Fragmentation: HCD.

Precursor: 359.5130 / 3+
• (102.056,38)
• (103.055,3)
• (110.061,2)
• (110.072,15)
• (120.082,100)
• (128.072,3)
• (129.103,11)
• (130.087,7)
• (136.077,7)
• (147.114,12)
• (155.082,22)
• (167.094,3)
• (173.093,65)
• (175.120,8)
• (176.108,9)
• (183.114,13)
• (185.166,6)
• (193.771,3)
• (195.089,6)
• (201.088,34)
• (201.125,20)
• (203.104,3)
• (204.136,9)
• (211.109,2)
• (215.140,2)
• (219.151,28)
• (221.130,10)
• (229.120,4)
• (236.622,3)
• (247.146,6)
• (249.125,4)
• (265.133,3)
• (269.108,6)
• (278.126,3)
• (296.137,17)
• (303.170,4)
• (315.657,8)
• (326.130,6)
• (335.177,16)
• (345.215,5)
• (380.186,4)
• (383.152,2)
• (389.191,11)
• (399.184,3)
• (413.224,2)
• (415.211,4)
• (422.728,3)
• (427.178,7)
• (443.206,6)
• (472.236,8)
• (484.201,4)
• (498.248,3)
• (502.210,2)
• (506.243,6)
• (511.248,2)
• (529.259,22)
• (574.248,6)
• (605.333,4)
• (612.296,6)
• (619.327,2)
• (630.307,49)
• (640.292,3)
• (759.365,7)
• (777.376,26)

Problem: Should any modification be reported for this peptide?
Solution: No.

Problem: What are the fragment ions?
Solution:
- 147.114: y1+ +K
- 204.136: y2+ +G
- 335.177: y3+ +M
- 472.236: y4+ +H
- 236.622: y4++
- 529.259: y5+ +G
- 265.133: y5++
- 630.307: y6+ +T
- 315.657: y6++
- 777.376: y7+ +F
- 389.191: y7++
- 201.088: b2+ +AE
- 129.103: y1-H2O+
- 130.087: y1-NH3+
- 612.296: y6-H2O+
- 759.365: y7-H2O+
- 380.186: y7-H2O++
- 173.093: a2+
- 167.094: int(GH-CO)
- 195.089: int(GH)
- 201.125: int(EV-CO)
- 211.109: int(EV-H2O)
- 219.151: int(VF-CO)
- 221.130: int(FT-CO)
- 229.120: int(EV)
- 247.146: int(VF)
- 249.125: int(FT)
- 269.108: int(HM)
- 278.126: int(TGH-H2O)
- 296.137: int(TGH)
- 326.130: int(GHM)
- 383.152: int(GHMG)
- 427.178: int(TGHM)
- 443.206: int(FTGH)
- 102.056: immonium E
- 110.072: immonium H
- 120.082: immonium F

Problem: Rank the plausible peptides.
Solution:
#1 AEVFTGHMGK: 0.99

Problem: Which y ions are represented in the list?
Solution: y1, y2, y3, y4, y5, y6 and y7.

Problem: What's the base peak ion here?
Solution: The signal at m/z 120.082 corresponds to immonium F, namely the immonium ion of phenylalanine.

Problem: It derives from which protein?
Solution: ATP synthase F(1) complex subunit beta, mitochondrial (ATP5F1B, P06576), residues 471 to 480.